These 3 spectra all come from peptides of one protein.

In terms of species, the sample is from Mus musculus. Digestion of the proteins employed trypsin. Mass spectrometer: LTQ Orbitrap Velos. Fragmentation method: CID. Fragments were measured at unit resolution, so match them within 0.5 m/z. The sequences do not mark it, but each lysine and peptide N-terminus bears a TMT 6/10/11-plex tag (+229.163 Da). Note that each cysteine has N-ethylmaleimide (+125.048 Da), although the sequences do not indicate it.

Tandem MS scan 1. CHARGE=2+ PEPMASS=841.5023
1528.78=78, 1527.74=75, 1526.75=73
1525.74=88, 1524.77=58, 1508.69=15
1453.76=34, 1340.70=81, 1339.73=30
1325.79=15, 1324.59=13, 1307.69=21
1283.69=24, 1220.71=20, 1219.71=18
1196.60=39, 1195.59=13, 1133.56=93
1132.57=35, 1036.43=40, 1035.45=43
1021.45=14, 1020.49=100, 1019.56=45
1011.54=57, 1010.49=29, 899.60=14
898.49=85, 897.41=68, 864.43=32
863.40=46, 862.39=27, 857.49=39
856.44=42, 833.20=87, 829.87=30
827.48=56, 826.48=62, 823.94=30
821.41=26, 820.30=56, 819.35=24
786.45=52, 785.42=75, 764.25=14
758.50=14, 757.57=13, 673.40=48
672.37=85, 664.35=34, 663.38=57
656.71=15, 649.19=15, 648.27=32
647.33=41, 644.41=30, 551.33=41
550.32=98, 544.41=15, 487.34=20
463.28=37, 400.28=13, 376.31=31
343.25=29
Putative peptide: LGSGQIAYISSK
Reliability: confident, 99%
Other candidates: nothing close
Annotated peaks: b1 (343.25), y1 (376.31), b2 (400.28), y2 (463.28), b3 (487.34), b4 (544.41), y3 (550.32), y3 13C (551.33), a5 (644.41), y4 (663.38), b5 (672.37), b5 13C (673.40), b6 (785.42), y5 (826.48), b7 (856.44), y6 (897.41), y7 (1010.49), b8 (1019.56), b9 (1132.57), y9 (1195.59), b10 (1219.71), y11 (1339.73)

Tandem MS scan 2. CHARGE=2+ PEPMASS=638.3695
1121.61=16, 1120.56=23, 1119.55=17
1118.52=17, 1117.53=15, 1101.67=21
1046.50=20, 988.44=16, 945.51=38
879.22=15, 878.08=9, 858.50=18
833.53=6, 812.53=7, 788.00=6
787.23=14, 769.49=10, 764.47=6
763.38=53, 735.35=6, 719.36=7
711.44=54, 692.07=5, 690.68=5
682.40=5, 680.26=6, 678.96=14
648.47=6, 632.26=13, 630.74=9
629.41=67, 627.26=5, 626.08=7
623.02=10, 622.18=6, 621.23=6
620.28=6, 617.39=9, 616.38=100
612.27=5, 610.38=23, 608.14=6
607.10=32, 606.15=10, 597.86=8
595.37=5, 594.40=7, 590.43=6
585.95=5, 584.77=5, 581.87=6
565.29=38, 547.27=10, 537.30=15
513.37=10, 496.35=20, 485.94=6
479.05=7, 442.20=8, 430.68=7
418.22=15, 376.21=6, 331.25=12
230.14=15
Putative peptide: TSFPTPQLR
Reliability: confident, 99%
Other candidates: nothing close
Annotated peaks: b1 (331.25), b2 (418.22), y4-NH3 (496.35), y4 (513.37), a3 (537.30), b3-H2O (547.27), b3 (565.29), parent-H2O++ (629.41), y6 (711.44), b5 (763.38), b5 13C (764.47), y7 (858.50), y8 (945.51), b7 (988.44), b8 (1101.67)

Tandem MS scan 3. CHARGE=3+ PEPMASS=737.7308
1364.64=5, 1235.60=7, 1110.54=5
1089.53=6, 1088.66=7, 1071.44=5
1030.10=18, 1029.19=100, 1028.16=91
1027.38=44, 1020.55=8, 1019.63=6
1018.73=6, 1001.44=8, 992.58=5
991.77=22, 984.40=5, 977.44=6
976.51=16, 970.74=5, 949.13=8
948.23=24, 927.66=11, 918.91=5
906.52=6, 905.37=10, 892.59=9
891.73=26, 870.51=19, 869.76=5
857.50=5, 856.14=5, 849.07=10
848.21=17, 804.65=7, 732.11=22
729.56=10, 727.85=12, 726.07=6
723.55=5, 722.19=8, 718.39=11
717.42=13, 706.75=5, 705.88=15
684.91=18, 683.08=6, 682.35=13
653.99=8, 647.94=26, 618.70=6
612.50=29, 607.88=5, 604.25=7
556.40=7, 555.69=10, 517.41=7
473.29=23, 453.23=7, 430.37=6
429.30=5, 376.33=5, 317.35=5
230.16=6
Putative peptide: SISSLMGAFSGSCRPK
Reliability: confident, 99%
Other candidates: nothing close
Annotated peaks: y1 (376.33), y4++ (429.30), y2 (473.29), b3 (517.41), b4 (604.25), y9++ (653.99), y10++ (682.35), b5 (717.42), y12++ (804.65), y13++ (848.21), y4 (857.50), y14++ (891.73), b7 (905.37), b7 13C (906.52), y15++ (948.23), b8 (976.51), b8 13C (977.44), y6-NH3 (984.40), y6 (1001.44), y7-NH3 (1071.44), y7 (1088.66), y7 13C (1089.53), y8 (1235.60)

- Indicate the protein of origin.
  cGMP-inhibited 3',5'-cyclic phosphodiesterase 3B (Pde3b, Q61409).

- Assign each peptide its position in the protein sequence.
  SISSLMGAFSGSCRPK (360-375), TSFPTPQLR (410-418), LGSGQIAYISSK (755-766).

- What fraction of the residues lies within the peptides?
  Coverage by residue: 37 of 1100 (3%).